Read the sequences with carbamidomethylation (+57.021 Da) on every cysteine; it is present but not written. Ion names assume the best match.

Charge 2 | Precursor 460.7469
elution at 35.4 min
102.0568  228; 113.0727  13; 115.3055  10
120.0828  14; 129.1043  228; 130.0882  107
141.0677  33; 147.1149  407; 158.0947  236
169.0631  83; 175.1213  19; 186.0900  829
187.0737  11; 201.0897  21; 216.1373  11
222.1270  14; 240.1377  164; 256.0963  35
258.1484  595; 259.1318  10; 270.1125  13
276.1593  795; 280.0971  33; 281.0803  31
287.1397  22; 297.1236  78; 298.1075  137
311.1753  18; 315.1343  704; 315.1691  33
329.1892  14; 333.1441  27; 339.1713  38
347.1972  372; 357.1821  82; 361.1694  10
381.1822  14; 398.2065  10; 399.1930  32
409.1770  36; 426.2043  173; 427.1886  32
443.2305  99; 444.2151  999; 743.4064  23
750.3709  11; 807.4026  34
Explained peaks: 130.0882 (y1-NH3) | 147.1149 (y1) | 258.1484 (a3) | 750.3709 (y6) | 807.4026 (y7)
Proposed peptide: IGDEIM(+15.99)VK - 90%
Modified residues: oxidation on M6; Precursor mass error: +11.7 ppm; Bonds covered: 3 of 7; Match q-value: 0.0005; Source protein: Ribonuclease R (rnr, A0A1D2JW07); Position in protein: 688-695; Species: Brochothrix thermosphacta; Precursor neutral mass: 919.479 Da; Residues the ladder does not order: D3-V7

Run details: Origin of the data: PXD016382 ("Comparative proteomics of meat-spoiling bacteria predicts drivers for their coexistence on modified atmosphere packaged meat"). The protein sample was treated with trypsin for digestion. Fragment spectra were generated by HCD and measured on Q Exactive HF-X.